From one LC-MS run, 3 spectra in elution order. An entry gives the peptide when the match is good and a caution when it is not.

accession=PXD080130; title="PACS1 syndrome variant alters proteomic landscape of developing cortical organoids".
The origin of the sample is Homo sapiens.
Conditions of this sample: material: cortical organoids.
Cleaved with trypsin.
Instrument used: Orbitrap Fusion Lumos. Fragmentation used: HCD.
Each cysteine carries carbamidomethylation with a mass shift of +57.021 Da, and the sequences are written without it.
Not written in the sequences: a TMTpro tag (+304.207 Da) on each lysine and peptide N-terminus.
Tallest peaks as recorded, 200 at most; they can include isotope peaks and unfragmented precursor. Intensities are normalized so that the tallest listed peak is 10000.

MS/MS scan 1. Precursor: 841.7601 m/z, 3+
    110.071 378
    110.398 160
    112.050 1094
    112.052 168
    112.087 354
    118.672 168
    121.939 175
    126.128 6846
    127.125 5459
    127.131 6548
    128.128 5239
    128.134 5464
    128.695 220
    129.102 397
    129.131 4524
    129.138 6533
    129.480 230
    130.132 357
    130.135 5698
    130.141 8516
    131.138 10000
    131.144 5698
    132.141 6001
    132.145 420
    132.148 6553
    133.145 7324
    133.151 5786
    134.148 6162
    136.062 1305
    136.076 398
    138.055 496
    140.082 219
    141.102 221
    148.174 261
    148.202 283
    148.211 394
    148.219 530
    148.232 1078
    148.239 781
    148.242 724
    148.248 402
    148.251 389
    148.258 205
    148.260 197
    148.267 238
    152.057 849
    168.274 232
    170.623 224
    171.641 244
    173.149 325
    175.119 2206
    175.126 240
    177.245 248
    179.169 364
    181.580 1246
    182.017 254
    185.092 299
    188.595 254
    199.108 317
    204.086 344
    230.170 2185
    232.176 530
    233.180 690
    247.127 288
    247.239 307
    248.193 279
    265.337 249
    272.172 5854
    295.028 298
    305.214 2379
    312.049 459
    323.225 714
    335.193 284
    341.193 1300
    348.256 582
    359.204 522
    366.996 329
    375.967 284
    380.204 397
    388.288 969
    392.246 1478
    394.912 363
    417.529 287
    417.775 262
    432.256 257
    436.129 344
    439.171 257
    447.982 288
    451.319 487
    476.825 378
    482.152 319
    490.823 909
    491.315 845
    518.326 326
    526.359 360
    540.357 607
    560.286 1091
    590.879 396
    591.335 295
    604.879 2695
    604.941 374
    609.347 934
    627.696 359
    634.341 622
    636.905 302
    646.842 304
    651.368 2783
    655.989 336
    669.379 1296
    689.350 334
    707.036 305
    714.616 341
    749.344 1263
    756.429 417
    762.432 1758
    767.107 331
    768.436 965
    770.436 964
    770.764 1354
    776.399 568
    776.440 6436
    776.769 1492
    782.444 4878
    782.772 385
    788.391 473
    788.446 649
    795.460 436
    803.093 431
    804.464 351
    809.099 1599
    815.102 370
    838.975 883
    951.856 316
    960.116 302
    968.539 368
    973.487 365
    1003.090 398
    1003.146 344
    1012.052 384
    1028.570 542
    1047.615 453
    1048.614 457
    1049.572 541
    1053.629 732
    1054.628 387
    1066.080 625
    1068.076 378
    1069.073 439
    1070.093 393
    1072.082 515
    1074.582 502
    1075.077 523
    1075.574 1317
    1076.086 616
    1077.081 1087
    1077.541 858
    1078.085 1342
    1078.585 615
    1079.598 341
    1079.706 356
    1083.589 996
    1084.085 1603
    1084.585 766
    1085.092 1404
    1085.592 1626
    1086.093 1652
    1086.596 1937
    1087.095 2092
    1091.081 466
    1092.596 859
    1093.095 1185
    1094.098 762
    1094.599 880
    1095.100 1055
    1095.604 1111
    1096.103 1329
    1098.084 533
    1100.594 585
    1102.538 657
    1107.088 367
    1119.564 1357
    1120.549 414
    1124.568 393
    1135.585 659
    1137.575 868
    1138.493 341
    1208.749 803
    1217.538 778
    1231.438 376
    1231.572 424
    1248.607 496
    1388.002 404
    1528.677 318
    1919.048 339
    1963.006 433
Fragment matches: 175.119 -> y1, 272.172 -> y2, 439.171 -> y3, 749.344 -> y6, 392.246 -> b1, 491.315 -> b2, 490.823 -> b4^2, 1079.706 -> b5, 540.357 -> b5^2, 1208.749 -> b6, 604.879 -> b6^2, 804.464 -> b10^2, 341.193 -> y3-98, 651.368 -> y6-98, 1217.538 -> y11-98, 795.460 -> b10-18^2, 838.975 -> b11-98^2, 809.099 -> parent-98^3, 112.087 -> immonium R-17, 305.214 -> whole tag, 126.128 -> reporter ion, 127.125 -> reporter ion, 127.131 -> reporter ion, 128.128 -> reporter ion, 128.134 -> reporter ion, 129.131 -> reporter ion, 129.138 -> reporter ion, 130.132 -> reporter ion, 130.135 -> reporter ion, 130.141 -> reporter ion, 131.138 -> reporter ion, 131.144 -> reporter ion, 132.141 -> reporter ion, 132.145 -> reporter ion, 132.148 -> reporter ion, 133.145 -> reporter ion, 133.151 -> reporter ion, 134.148 -> reporter ion
Candidates:
1. SVGKVEPSSQS(ph)PGRS(ph)PR, fairly high
2. SVGKVEPSS(ph)QSPGRS(ph)PR, very low
The peaks do not settle the modification site.
Mods: phosphorylation on S11 and phosphorylation on S15
Mass error: +1.7 ppm
Matched intensity: 56%
Species: Homo sapiens

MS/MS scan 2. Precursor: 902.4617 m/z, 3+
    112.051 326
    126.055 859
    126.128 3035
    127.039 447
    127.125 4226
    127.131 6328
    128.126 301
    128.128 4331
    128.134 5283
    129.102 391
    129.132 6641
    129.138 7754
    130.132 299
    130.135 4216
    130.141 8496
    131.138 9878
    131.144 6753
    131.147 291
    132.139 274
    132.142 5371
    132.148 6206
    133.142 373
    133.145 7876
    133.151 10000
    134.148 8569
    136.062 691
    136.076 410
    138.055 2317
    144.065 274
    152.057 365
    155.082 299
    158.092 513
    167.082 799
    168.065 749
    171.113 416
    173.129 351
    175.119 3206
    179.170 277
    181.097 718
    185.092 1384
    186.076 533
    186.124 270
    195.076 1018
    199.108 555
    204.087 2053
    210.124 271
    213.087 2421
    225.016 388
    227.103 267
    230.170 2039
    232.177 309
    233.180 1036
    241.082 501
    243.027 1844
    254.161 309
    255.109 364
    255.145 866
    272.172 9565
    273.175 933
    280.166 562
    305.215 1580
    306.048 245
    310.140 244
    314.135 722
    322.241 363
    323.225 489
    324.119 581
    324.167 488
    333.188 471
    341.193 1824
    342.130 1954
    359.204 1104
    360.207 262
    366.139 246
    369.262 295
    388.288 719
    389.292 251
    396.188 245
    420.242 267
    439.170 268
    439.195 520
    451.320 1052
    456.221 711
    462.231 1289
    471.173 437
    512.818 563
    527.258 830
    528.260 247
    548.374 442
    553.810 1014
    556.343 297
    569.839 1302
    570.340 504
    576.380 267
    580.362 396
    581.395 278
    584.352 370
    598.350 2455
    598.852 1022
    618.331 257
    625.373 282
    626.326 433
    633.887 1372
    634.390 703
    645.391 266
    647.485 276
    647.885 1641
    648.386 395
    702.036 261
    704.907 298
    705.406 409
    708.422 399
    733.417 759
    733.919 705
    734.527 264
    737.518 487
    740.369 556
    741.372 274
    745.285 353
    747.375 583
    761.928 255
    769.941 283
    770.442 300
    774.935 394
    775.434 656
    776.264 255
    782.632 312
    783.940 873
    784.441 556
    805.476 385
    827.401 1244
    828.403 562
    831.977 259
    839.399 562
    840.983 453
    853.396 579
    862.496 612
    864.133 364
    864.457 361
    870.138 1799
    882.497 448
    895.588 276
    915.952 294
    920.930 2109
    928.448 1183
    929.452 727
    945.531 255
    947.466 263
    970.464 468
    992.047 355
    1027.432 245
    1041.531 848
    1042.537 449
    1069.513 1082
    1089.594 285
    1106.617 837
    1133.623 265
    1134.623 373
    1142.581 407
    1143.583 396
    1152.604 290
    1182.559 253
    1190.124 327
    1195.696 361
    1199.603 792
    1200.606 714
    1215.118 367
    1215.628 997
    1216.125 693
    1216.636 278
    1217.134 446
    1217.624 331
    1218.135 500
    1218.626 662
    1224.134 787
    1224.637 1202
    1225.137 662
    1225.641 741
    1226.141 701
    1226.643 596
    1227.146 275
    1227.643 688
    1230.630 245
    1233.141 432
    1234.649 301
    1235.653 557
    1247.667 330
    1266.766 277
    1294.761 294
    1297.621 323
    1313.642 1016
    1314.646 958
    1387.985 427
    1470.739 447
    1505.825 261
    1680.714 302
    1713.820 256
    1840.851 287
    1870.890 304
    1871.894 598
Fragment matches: 175.119 -> y1, 272.172 -> y2, 439.170 -> y3, 737.518 -> b1, 369.262 -> b1^2, 895.588 -> b3, 512.818 -> b4^2, 569.839 -> b5^2, 1195.696 -> b6, 598.350 -> b6^2, 1294.761 -> b7, 647.885 -> b7^2, 704.907 -> b8^2, 733.417 -> b9^2, 783.940 -> b10^2, 158.092 -> y1-17, 254.161 -> y2-18, 255.145 -> y2-17, 341.193 -> y3-98, 456.221 -> y4-98, 527.258 -> y5-98, 626.326 -> y6-98, 740.369 -> y7-98, 827.401 -> y8-98, 928.448 -> y9-98, 1041.531 -> y10-98, 1142.581 -> y11-98, 1199.603 -> y12-98, 1313.642 -> y13-98, 1870.890 -> y19-98, 774.935 -> b10-18^2, 775.434 -> b10-17^2, 831.977 -> b11-17^2, 882.497 -> b12-17^2, 1266.766 -> a7, 305.215 -> whole tag, 126.128 -> reporter ion, 127.125 -> reporter ion, 127.131 -> reporter ion, 128.126 -> reporter ion, 128.128 -> reporter ion, 128.134 -> reporter ion, 129.132 -> reporter ion, 129.138 -> reporter ion, 130.132 -> reporter ion, 130.135 -> reporter ion, 130.141 -> reporter ion, 131.138 -> reporter ion, 131.144 -> reporter ion, 131.147 -> reporter ion, 132.139 -> reporter ion, 132.142 -> reporter ion, 132.148 -> reporter ion, 133.142 -> reporter ion, 133.145 -> reporter ion, 133.151 -> reporter ion, 134.148 -> reporter ion, 273.175 -> y2+i, 528.260 -> y5-98+i, 570.340 -> b5^2+i, 598.852 -> b6^2+i, 648.386 -> b7^2+i, 705.406 -> b8^2+i, 733.919 -> b9^2+i, 741.372 -> y7-98+i, 784.441 -> b10^2+i, 828.403 -> y8-98+i, 929.452 -> y9-98+i, 1042.537 -> y10-98+i, 1143.583 -> y11-98+i, 1200.606 -> y12-98+i, 1314.646 -> y13-98+i, 1871.894 -> y19-98+i
Candidates:
1. KGTENGVNGTLTSNVADS(ph)PR, high
Mods: phosphorylation on S18
Mass error: -1.7 ppm
Matched intensity: 68%
Species: Homo sapiens

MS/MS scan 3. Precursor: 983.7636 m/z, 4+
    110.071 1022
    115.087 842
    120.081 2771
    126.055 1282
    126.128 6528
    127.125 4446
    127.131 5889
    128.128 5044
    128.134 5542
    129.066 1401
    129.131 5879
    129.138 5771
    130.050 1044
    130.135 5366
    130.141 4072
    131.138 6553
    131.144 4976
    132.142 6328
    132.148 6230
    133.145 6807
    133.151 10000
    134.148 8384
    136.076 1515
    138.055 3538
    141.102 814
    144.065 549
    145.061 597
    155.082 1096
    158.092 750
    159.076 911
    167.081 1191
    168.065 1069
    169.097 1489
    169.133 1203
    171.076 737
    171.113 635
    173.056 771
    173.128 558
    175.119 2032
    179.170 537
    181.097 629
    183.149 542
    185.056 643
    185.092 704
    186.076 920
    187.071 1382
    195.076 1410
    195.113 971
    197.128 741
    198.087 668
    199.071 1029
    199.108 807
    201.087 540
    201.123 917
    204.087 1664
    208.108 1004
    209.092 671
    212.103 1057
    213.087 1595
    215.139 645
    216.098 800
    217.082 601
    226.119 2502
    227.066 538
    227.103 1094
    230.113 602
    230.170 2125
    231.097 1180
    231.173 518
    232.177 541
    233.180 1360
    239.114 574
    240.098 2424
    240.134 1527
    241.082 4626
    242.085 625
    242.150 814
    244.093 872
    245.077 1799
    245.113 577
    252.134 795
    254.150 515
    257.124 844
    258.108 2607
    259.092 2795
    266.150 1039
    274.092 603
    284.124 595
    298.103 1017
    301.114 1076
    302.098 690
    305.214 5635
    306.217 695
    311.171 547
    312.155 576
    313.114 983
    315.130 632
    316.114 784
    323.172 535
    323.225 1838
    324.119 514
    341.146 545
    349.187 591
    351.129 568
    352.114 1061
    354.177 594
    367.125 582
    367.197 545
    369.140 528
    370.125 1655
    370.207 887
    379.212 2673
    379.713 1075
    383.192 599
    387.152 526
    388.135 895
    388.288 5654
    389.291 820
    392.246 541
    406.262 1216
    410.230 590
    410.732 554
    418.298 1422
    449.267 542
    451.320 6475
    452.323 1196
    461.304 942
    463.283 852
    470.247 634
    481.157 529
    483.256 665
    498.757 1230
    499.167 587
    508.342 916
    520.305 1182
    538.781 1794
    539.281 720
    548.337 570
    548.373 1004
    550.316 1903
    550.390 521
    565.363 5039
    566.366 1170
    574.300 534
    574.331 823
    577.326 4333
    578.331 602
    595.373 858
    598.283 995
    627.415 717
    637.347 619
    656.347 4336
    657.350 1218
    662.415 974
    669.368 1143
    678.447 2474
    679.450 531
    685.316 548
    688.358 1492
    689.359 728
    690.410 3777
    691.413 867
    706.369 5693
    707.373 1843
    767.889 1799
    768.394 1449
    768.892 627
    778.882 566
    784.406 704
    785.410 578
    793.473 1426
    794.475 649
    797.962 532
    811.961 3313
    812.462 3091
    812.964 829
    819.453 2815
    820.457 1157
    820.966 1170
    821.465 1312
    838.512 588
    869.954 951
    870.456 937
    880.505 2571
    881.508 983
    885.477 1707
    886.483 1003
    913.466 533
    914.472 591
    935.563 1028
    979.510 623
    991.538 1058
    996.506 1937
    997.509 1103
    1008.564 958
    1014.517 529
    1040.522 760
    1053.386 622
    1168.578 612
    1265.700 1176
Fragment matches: 451.320 -> y1, 565.363 -> y2, 678.447 -> y3, 793.473 -> y4, 880.505 -> y5, 1008.564 -> y6, 1265.700 -> y9, 406.262 -> b1, 463.283 -> b2, 550.316 -> b3, 637.347 -> b4, 869.954 -> b12^2, 548.337 -> y2-17, 991.538 -> y6-17, 1040.522 -> y17-17^2, 706.369 -> b5-98, 1014.517 -> b9-98, 979.510 -> parent-17^4, 305.214 -> whole tag, 126.128 -> reporter ion, 127.125 -> reporter ion, 127.131 -> reporter ion, 128.128 -> reporter ion, 128.134 -> reporter ion, 129.131 -> reporter ion, 129.138 -> reporter ion, 130.135 -> reporter ion, 130.141 -> reporter ion, 131.138 -> reporter ion, 131.144 -> reporter ion, 132.142 -> reporter ion, 132.148 -> reporter ion, 133.145 -> reporter ion, 133.151 -> reporter ion, 134.148 -> reporter ion, 306.217 -> whole tag+i, 452.323 -> y1+i, 566.366 -> y2+i, 679.450 -> y3+i, 707.373 -> b5-98+i, 794.475 -> y4+i, 870.456 -> b12^2+i, 881.508 -> y5+i
Candidates:
1. TGSSS(ph)PPGGPPKPGSQLDSMLGSLQSDLNK, low
2. TGSS(ph)SPPGGPPKPGSQLDSMLGSLQSDLNK, very low
The peaks do not settle the modification site.
Species: Homo sapiens